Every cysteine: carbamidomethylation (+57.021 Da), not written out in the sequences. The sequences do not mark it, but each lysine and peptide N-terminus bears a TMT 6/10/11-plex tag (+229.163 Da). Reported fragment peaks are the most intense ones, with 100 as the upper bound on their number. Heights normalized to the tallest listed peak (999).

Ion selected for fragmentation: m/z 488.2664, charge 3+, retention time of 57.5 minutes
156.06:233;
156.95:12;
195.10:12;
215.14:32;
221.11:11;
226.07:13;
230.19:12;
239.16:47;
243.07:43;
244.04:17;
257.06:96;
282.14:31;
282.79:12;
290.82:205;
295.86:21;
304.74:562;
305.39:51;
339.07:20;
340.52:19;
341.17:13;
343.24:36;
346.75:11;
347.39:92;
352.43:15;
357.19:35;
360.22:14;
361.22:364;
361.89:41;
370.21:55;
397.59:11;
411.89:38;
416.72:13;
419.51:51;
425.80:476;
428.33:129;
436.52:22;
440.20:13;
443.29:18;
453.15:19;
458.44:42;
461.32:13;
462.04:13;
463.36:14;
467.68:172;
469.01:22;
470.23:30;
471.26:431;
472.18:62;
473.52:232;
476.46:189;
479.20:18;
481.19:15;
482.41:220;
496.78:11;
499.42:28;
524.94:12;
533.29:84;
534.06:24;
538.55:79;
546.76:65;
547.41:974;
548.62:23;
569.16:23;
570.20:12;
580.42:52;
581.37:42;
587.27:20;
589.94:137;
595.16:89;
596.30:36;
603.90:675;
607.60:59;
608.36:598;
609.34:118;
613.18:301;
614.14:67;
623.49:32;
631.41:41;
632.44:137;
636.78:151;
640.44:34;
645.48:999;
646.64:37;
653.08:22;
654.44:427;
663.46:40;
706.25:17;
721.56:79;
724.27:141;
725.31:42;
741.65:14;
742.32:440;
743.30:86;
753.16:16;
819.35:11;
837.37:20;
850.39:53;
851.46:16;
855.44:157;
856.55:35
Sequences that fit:
* LQHLENELTH [very strong]
Monoisotopic mass: 1461.7779 Da; Error: -0.3 ppm; Cleavages seen: 8 of 9; Protein match: Alpha-1-antitrypsin (SERPINA1, P01009); Protein positions: 284-293; Organism: Homo sapiens; Precursor neutral mass: 1461.777 Da; Peptide ends: one end was not made by the enzyme
Labelled peaks: 156.06 [y1]; 239.16 [y2-18]; 257.06 [y2]; 304.74 [b3^2]; 343.24 [b1]; 361.22 [b4^2]; 370.21 [y3]; 425.80 [b5^2]; 428.33 [y7^2]; 471.26 [b2]; 472.18 [b2+i]; 482.41 [parent-18^3]; 547.41 [b7^2]; 580.42 [a3]; 603.90 [b8^2]; 608.36 [b3]; 609.34 [b3+i]; 613.18 [y5]; 614.14 [y5+i]; 645.48 [b9-18^2]; 654.44 [b9^2]; 721.56 [b4]; 724.27 [y6-18]; 742.32 [y6]; 743.30 [y6+i]; 837.37 [y7-18]; 850.39 [b5]; 851.46 [b5+i]; 855.44 [y7]; 856.55 [y7+i]

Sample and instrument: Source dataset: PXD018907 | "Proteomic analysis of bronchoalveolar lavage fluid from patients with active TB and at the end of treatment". organism=Homo sapiens. Protein cleavage by trypsin. MS/MS on Orbitrap Fusion Lumos, fragmentation by CID. Fragment masses are of low resolution, good to about 0.5 m/z.